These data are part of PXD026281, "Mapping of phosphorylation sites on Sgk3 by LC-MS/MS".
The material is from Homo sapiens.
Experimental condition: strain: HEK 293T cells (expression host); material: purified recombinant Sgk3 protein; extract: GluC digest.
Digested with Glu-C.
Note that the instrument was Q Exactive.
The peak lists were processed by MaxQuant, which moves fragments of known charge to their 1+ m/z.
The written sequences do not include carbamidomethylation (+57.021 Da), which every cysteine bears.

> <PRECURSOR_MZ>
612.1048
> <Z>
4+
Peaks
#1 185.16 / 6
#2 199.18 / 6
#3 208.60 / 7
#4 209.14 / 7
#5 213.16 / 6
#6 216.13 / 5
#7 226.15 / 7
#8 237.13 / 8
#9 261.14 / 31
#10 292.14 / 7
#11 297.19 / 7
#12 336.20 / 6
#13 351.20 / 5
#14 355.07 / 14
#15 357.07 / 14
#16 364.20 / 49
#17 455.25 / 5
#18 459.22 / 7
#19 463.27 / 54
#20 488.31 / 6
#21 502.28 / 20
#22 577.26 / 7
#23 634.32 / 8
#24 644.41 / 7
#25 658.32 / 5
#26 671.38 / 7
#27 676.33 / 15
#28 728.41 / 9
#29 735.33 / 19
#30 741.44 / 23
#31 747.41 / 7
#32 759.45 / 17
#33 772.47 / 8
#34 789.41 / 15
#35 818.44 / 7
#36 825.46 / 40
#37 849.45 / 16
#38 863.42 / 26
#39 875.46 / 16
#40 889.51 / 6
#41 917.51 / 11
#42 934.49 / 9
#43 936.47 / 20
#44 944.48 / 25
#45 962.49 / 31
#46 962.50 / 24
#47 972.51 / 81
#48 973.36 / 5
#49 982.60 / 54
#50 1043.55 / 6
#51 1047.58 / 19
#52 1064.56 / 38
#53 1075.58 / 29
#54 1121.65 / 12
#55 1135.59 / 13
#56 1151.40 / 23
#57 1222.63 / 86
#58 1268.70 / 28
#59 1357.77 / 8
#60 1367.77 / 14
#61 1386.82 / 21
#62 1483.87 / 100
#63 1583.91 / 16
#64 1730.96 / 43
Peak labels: 644.41 y5 | 772.47 y6 | 982.60 y8 | 1386.82 y12 | 1483.87 y13 | 216.13 b2 | 849.45 b9
Peptide: SKPGPVGPELPPGHIPIQVIRKE (confidence 90%)
Mods: none; Formula: C112H185N31O30; Mass error: -0.1 ppm; Share of listed intensity explained: 17%; Backbone bonds with an ion: 7 of 22; From protein: BAG family molecular chaperone regulator 3 (BAG3, O95817)